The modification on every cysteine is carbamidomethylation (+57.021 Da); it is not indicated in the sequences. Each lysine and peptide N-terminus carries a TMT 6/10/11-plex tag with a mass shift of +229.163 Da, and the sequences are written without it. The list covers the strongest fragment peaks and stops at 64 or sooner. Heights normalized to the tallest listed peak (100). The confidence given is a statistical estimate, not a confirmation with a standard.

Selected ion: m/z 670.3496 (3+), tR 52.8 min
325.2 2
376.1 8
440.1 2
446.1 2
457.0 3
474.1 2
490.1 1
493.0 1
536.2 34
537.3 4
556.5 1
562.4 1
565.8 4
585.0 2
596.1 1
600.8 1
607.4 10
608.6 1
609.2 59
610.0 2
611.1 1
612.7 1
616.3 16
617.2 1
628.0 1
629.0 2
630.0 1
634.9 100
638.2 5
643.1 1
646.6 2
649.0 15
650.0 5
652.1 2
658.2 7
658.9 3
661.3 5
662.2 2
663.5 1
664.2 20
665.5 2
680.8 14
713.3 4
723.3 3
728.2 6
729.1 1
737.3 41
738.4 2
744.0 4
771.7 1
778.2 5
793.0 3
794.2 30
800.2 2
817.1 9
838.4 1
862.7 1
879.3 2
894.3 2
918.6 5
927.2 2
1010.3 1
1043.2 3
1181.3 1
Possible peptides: {"VQGAQSSDQTEICK": "99%"}
Mods: only the fixed ones; Formula: C77[13C]8H143N21[15N]2O30S; Matched intensity: 39%; Bond coverage: 6 of 13; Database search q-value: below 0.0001; Protein's organism: Mus musculus; Observed mass: 2008.027 Da
Peaks accounted for: 376.1 [y1], 536.2 [y2], 325.2 [y3++], 778.2 [y4], 649.0 [y9++], 713.3 [b5], 565.8 [b9++], 616.3 [b10++], 680.8 [b11++], 737.3 [b12++], 817.1 [b13++], 607.4 [b10-H2O++], 664.2 [p-H2O+++], 537.3 [y2 13C]

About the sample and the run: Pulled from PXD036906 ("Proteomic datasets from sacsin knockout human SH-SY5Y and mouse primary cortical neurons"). The sample is from Mus musculus. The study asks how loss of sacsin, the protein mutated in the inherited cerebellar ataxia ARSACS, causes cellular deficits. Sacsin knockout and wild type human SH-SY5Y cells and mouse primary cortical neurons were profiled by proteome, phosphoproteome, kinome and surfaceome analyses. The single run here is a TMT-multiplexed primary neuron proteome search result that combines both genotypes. Digestion protease: trypsin. Fragmentation method: CID. Fragments were measured at unit resolution, so match them within 0.5 m/z.